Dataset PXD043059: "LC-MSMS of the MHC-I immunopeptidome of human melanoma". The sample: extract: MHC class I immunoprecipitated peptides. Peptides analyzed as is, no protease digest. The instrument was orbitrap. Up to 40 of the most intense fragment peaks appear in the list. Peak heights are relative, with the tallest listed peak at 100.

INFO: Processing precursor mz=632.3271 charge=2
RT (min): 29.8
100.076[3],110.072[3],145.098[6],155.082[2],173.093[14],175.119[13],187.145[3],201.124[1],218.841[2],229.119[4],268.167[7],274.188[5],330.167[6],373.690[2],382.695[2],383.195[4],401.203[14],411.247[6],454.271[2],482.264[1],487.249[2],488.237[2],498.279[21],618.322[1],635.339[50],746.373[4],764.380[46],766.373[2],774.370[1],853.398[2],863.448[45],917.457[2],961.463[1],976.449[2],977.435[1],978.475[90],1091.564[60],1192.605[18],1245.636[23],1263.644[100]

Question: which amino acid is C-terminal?
It is arginine (R).

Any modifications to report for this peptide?
Nope.

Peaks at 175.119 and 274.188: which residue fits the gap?
For a gap of 99.069, the match is valine (V), with residue mass 99.068.

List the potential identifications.
ATIDVEHSHVR
Assignment confidence: confident, 99%

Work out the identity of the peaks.
175.119 (y1) | 274.188 (y2) | 411.247 (y3) | 498.279 (y4) | 635.339 (y5) | 764.380 (y6) | 382.695 (y6²⁺) | 863.448 (y7) | 978.475 (y8) | 1091.564 (y9) | 1192.605 (y10) | 173.093 (b2) | 401.203 (b4) | 766.373 (b7) | 853.398 (b8) | 746.373 (y6-H2O) | 373.690 (y6-H2O²⁺) | 155.082 (b2-H2O) | 268.167 (b3-H2O) | 383.195 (b4-H2O) | 482.264 (b5-H2O) | 145.098 (a2) | 1263.644 (prec) | 201.124 (internal ID-CO) | 229.119 (internal ID) | 330.167 (internal TID) | 110.072 (imm(H))

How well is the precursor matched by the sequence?
The theoretical m/z is 632.3257, which gives an error of +2.3 ppm.

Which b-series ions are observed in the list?
b2, b4, b7 and b8.